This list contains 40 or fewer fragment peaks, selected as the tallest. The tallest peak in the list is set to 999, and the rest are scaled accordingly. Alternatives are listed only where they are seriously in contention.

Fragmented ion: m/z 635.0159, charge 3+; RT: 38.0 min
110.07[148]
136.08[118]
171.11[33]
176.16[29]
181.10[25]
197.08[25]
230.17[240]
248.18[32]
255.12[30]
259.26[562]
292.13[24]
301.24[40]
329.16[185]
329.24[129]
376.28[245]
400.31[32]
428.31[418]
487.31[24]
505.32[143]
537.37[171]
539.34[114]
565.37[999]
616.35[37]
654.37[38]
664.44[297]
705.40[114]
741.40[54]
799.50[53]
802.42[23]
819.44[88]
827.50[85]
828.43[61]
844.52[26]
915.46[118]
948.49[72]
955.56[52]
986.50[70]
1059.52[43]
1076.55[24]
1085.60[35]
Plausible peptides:
* (tmt)-VVHVYQENAEEK(tmt) (99%)
PTMs: a TMT 6/10/11-plex tag on the N-terminus and a TMT 6/10/11-plex tag on K12 | Bond coverage: 10 of 11 | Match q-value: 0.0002 | Source protein: Putative Na(+)/H(+) antiporter YjbQ (cpaA, O31615) | Position in protein: 429-440 | Organism: Bacillus subtilis | Residues whose order the peaks leave open: A9-E10
Explained peaks: 110.07 is imm. H | 136.08 is imm. Y | 230.17 is cleaved tag | 292.13 is int YQ | 301.24 is a1 | 329.24 is b1 | 376.28 is y1 | 400.31 is a2 | 428.31 is b2 | 487.31 is y2-H2O | 505.32 is y2 | 537.37 is a3 | 565.37 is b3 | 616.35 is y3-H2O | 664.44 is b4 | 705.40 is y4 | 799.50 is a5 | 802.42 is y5-NH3 | 819.44 is y5 | 827.50 is b5 | 948.49 is y6 | 955.56 is b6 | 1059.52 is y7-NH3 | 1076.55 is y7

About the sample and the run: Species of origin: Bacillus subtilis PY79. Experimental condition: strain: PY79; material: mature spores; extract: high pH reversed-phase peptide fraction; fraction: 2. Peptides were generated by digestion with trypsin. Which instrument? Orbitrap Fusion.